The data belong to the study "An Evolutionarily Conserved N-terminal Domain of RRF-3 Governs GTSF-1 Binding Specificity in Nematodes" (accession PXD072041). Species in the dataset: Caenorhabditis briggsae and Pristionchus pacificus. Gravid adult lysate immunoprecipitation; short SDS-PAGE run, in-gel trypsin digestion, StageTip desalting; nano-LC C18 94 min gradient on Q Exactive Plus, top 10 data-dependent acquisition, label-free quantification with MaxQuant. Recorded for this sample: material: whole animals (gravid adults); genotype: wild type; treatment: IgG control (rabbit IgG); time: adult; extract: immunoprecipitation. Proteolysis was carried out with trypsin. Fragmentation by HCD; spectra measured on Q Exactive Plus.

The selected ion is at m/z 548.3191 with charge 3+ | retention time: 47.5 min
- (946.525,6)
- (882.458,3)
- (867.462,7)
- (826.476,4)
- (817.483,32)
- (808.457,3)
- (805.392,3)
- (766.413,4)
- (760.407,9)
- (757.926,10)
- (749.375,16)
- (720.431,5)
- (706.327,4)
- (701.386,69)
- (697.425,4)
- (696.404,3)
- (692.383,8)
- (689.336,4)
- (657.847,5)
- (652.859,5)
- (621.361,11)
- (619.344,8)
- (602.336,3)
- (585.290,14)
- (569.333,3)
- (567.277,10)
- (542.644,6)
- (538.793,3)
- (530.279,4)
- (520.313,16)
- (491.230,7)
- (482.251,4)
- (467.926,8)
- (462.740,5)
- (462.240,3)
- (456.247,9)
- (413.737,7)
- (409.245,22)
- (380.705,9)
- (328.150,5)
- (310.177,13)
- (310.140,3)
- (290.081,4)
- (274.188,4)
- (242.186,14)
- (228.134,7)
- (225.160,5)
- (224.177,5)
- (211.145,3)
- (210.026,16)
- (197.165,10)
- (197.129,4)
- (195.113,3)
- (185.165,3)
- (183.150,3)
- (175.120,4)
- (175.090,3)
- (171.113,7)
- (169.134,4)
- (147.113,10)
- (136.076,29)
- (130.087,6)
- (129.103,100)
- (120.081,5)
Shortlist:
#1 KLPTEKEPVTPIYK | 99%
PTMs: none
Elemental formula: C77H127N17O22
Theoretical neutral mass: 1641.9342 Da
Precursor mass error: +0.8 ppm
Bonds covered: 12 of 13
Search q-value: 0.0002
Matched peaks: y1-18 129.103 | y1-17 130.087 | imm Y 136.076 | y1 147.113 | internal-PV-28 169.134 | internal-LP-28 183.150 | internal-PV 197.129 | internal-LP 211.145 | b2-18 224.177 | b2-17 225.160 | b2 242.186 | internal-PTE-18 310.140 | y2 310.177 | internal-PTE 328.150 | y7^2+ 409.245 | b7^2+ 413.737 | internal-PTEK 456.247 | y12^3+ 467.926 | y4 520.313 | parent-17^3+ 542.644 | b5 569.333 | internal-PTEKE 585.290 | y10^2+ 602.336 | y5 621.361 | y11^2+ 652.859 | y12-18^2+ 692.383 | b6 697.425 | y12^2+ 701.386 | y6 720.431 | y13^2+ 757.926 | b7-18 808.457 | y7 817.483 | b7 826.476 | y8 946.525